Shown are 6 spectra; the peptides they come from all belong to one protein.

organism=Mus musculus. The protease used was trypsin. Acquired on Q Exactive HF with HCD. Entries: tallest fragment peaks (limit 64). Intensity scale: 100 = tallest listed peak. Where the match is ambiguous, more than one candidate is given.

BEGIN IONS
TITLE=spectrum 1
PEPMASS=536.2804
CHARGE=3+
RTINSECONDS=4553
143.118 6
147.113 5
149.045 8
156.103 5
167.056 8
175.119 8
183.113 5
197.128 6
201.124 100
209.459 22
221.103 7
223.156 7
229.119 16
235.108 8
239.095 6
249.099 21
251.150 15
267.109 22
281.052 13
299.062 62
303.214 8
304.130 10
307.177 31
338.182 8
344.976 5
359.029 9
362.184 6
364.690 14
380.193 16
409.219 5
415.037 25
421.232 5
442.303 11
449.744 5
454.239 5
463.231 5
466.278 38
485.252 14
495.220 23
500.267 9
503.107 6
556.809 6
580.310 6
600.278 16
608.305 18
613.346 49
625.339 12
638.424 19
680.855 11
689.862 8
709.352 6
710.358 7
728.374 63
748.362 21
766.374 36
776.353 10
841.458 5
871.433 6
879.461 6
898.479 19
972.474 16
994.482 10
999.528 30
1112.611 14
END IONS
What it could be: {"DIEHLTGLDFYRK": "99%"}
Marked peaks: 147.113 = y1, 201.124 = a2, 223.156 = int HL-CO, 229.119 = b2, 249.099 = int EH-H2O, 251.150 = int HL, 267.109 = int EH, 303.214 = y2, 307.177 = y4++, 362.184 = int IEH-H2O, 364.690 = y5++, 380.193 = int IEH, 409.219 = int HLTG, 421.232 = y6++, 449.744 = y7++, 466.278 = y3, 495.220 = b4, 500.267 = y8++, 556.809 = y9++, 580.310 = a5, 608.305 = b5, 613.346 = y4, 625.339 = y10++, 680.855 = y11-H2O++, 689.862 = y11++, 709.352 = b6, 710.358 = y5-H2O, 728.374 = y5, 748.362 = b7-H2O, 766.374 = b7, 841.458 = y6, 879.461 = b8, 898.479 = y7, 994.482 = b9, 999.528 = y8, 1112.611 = y9

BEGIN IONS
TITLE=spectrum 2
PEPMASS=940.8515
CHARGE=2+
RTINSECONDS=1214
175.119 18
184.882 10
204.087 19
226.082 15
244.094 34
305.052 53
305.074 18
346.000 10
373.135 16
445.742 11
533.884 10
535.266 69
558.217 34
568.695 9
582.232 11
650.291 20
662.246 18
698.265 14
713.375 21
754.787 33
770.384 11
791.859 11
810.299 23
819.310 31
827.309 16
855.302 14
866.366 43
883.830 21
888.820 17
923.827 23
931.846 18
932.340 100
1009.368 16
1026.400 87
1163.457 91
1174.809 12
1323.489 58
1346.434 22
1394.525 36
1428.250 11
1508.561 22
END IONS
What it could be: {"NEENAC(cam)HC(cam)SEDC(cam)LSR": "99%"}
Marked peaks: 175.119 = y1, 226.082 = b2-H2O, 244.094 = b2, 373.135 = b3, 535.266 = y4, 558.217 = b5, 582.232 = y9++, 650.291 = y5, 662.246 = y10++, 754.787 = y12++, 810.299 = y13-H2O++, 819.310 = y13++, 827.309 = a7, 855.302 = b7, 866.366 = y7, 883.830 = y14++, 931.846 = precursor-H2O++, 932.340 = precursor-NH3++, 1009.368 = y8-NH3, 1026.400 = y8, 1163.457 = y9, 1323.489 = y10, 1346.434 = b11, 1394.525 = y11, 1508.561 = y12

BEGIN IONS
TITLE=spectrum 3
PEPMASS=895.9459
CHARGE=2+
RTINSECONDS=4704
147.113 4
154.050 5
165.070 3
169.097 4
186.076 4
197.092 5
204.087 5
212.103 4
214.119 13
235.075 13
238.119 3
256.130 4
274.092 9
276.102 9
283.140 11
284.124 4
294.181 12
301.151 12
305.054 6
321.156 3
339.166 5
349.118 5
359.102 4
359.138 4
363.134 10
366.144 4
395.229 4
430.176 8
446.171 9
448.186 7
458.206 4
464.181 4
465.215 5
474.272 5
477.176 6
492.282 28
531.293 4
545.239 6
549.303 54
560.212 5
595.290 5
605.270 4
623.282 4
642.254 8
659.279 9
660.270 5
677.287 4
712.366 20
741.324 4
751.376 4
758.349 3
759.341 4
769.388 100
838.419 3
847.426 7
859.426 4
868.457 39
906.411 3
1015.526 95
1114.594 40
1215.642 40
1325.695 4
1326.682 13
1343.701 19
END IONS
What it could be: {"VNSM(ox)QTVFVGYGPTFK": "99%"}
Marked peaks: 147.113 = y1, 197.092 = b2-NH3, 214.119 = b2, 235.075 = int SM(ox), 238.119 = int GPT-H2O, 256.130 = int GPT, 276.102 = int M(ox)Q, 283.140 = b3-H2O, 284.124 = b3-NH3, 294.181 = y2, 301.151 = b3, 349.118 = int NSM(ox), 363.134 = int SM(ox)Q, 395.229 = y3, 430.176 = b4-H2O, 448.186 = b4, 464.181 = int SM(ox)QT, 474.272 = y4-H2O, 477.176 = int NSM(ox)Q, 492.282 = y4, 531.293 = y5-H2O, 549.303 = y5, 659.279 = b6-H2O, 660.270 = b6-NH3, 677.287 = b6, 712.366 = y6, 751.376 = y7-H2O, 758.349 = b7-H2O, 759.341 = b7-NH3, 769.388 = y7, 859.426 = b8-CH4SO, 868.457 = y8, 906.411 = b8-NH3, 1015.526 = y9, 1114.594 = y10, 1215.642 = y11, 1325.695 = y12-H2O, 1326.682 = y12-NH3, 1343.701 = y12

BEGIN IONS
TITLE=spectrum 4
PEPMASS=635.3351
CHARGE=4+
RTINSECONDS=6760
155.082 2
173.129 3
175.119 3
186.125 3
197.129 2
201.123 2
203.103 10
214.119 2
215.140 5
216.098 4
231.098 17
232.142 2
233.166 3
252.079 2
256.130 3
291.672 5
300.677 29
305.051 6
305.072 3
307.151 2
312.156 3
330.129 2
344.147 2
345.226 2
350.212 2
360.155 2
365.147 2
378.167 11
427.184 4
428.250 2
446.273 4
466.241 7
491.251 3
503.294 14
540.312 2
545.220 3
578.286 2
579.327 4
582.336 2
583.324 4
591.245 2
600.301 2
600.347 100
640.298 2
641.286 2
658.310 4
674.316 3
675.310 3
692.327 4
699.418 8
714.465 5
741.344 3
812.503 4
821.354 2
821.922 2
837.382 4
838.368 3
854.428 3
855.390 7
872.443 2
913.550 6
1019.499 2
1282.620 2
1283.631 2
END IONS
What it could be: {"TEFLSNYLTNVDDITLVPGTLGR": "99%"}
Marked peaks: 155.082 = int PG, 173.129 = int LS-CO, 175.119 = y1, 186.125 = int NV-CO, 197.129 = int VP, 201.123 = int LS, 203.103 = a2, 214.119 = int NV, 215.140 = int LT, 216.098 = int TN, 231.098 = b2, 232.142 = y2, 256.130 = int PGT, 291.672 = y6-H2O++, 300.677 = y6++, 330.129 = int VDD, 344.147 = int DDI, 345.226 = y3, 350.212 = y7++, 360.155 = b3-H2O, 365.147 = int SNY, 378.167 = b3, 428.250 = int LTNV, 446.273 = y4, 491.251 = b4, 503.294 = y5, 578.286 = b5, 582.336 = y6-H2O, 583.324 = y6-NH3, 600.347 = y6, 674.316 = b6-H2O, 692.327 = b6, 699.418 = y7, 812.503 = y8, 837.382 = b7-H2O, 838.368 = b7-NH3, 855.390 = b7, 913.550 = y9

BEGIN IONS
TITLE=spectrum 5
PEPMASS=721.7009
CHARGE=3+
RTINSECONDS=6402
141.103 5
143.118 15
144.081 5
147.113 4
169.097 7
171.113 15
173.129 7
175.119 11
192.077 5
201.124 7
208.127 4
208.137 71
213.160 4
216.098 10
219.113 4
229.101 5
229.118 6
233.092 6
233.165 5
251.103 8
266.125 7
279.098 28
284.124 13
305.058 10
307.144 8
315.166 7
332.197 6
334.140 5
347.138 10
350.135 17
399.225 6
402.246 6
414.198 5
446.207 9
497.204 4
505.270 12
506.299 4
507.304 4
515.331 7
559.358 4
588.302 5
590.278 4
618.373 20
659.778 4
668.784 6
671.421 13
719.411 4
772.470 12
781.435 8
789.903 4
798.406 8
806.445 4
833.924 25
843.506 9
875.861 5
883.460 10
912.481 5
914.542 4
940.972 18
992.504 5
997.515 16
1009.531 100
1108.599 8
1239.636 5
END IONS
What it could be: {"YDAFLVTNMVPMYPAFKR": "99%"}
Marked peaks: 175.119 = y1, 251.103 = a2, 279.098 = b2, 315.166 = int VTN, 332.197 = int AFL, 334.140 = int DAF, 347.138 = int TNM, 350.135 = b3, 446.207 = int VTNM, 497.204 = b4, 505.270 = y8++, 618.373 = y5, 781.435 = y6, 912.481 = y7, 992.504 = y8-NH3, 1009.531 = y8, 1108.599 = y9, 1239.636 = y10

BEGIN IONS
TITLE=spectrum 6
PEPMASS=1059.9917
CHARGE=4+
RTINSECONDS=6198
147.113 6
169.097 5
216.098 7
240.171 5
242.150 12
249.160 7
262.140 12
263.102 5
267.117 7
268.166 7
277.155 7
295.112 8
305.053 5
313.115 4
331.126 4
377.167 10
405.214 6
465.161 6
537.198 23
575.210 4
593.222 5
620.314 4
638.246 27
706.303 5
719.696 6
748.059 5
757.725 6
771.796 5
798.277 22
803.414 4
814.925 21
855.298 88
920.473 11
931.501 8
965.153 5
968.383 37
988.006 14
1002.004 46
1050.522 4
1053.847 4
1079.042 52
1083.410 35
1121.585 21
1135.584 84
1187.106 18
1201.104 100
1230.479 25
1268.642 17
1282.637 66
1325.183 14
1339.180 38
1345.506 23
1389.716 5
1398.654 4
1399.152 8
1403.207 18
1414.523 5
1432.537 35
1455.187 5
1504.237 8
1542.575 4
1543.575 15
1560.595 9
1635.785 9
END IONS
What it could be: {"TNTFRPTLPEEVSRPNYPGIMYLQSDFDLGC(cam)TC(cam)DDK": "99%"}
Marked peaks: 147.113 = y1, 216.098 = b2, 242.150 = int LQ, 249.160 = int YL-CO, 262.140 = y2, 263.102 = int DF, 267.117 = int MY-CO, 268.166 = int PGI, 277.155 = int YL, 295.112 = int MY, 313.115 = int QSD-H2O, 331.126 = int QSD, 377.167 = y3, 405.214 = int YLQ, 465.161 = int SDFD, 537.198 = y4, 620.314 = b5, 638.246 = y5, 719.696 = b19+++, 771.796 = y13-H2O++, 798.277 = y6, 814.925 = b14++, 855.298 = y7, 920.473 = b16++, 931.501 = b8, 968.383 = y8, 1002.004 = b17++, 1050.522 = b18++, 1079.042 = b19++, 1083.410 = y9, 1135.584 = b20++, 1201.104 = b21++, 1230.479 = y10, 1282.637 = b22++, 1339.180 = b23++, 1345.506 = y11, 1403.207 = b24++, 1414.523 = y12-H2O, 1432.537 = y12, 1504.237 = b26++, 1542.575 = y13-H2O, 1543.575 = y13-NH3, 1560.595 = y13

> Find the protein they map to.
Autotaxin (Enpp2, Q9R1E6).

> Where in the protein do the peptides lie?
NEENACHCSEDCLSR (112-126), TEFLSNYLTNVDDITLVPGTLGR (369-391), VNSMQTVFVGYGPTFK (480-495), TNTFRPTLPEEVSRPNYPGIMYLQSDFDLGCTCDDK (536-571), YDAFLVTNMVPMYPAFKR (693-710), DIEHLTGLDFYRK (828-840).

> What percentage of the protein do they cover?
The covered part amounts to 121 of 862 residues (14%).